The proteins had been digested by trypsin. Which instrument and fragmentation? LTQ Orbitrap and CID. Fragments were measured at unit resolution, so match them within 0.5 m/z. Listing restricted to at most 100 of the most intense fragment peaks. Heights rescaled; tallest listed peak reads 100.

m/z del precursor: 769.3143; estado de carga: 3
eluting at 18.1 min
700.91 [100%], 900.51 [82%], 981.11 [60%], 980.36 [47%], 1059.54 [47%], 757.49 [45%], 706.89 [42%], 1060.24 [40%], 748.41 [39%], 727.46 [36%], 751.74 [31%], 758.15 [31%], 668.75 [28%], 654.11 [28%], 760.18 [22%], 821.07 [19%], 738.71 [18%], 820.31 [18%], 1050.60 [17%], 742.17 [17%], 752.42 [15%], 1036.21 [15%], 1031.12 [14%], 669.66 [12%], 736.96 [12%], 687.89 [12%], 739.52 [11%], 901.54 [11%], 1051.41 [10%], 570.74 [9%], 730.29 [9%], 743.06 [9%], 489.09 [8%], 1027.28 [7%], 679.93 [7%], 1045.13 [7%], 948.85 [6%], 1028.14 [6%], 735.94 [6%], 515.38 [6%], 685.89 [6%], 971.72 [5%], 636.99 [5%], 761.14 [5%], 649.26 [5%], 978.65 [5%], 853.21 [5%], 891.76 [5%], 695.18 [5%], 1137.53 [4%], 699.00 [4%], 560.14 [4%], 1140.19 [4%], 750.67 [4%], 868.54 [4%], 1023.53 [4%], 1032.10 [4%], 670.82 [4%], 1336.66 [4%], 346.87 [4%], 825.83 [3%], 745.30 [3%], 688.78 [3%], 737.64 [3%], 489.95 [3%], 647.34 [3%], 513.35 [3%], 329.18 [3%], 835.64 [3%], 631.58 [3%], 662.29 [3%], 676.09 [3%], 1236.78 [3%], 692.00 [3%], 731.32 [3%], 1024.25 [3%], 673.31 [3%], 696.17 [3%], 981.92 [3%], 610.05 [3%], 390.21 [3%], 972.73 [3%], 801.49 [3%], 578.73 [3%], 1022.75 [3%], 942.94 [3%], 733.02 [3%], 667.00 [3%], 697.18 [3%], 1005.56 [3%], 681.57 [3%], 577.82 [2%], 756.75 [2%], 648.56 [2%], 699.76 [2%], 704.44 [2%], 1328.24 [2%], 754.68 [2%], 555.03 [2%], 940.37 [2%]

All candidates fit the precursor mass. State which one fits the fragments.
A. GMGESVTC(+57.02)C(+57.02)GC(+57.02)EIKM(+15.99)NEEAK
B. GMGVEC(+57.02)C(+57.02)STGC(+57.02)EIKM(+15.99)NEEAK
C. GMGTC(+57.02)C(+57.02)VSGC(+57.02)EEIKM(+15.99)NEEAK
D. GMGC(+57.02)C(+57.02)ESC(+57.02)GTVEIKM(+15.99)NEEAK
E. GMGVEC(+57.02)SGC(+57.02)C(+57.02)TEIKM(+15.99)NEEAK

C, namely GMGTC(+57.02)C(+57.02)VSGC(+57.02)EEIKM(+15.99)NEEAK.

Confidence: very high
Fragment ions: 699.00: y11^2+, 727.46: y12^2+, 820.31: y14^2+, 900.51: y15^2+, 654.11: y16^3+, 1031.12: y17^2+, 687.89: y17^3+, 1059.54: y18^2+, 706.89: y18^3+, 853.21: b8, 1050.60: y18-H2O^2+, 980.36: y16^2+ or b17^2+